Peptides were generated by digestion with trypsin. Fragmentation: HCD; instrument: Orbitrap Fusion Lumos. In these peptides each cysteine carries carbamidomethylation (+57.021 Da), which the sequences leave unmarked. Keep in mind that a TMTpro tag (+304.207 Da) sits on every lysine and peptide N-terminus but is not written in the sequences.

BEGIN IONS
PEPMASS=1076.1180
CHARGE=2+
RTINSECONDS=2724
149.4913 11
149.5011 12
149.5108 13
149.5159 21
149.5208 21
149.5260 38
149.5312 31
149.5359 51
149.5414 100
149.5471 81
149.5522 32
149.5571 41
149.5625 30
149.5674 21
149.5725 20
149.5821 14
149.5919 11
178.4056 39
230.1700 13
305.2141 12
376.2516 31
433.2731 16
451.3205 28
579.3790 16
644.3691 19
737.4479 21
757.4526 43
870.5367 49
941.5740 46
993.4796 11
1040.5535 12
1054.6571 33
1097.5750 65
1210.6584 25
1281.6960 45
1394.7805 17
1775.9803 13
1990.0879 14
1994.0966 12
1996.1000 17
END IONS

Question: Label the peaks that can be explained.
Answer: 305.2141 whole tag, 376.2516 b_1, 433.2731 b_2, 451.3205 y_1, 579.3790 y_2, 644.3691 b_4, 737.4479 y_4, 757.4526 b_5, 870.5367 b_6, 941.5740 b_7, 1040.5535 y_7, 1054.6571 b_8, 1097.5750 y_8, 1210.6584 y_9, 1281.6960 y_10, 1394.7805 y_11, 1775.9803 y_15

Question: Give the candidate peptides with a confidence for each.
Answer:
1) AGPNLIAIGSSESAQK | confident, 99%

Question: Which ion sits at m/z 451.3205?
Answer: Ion: y_1. m/z: 451.3205. Corresponds to the last residue (K), charge 1+.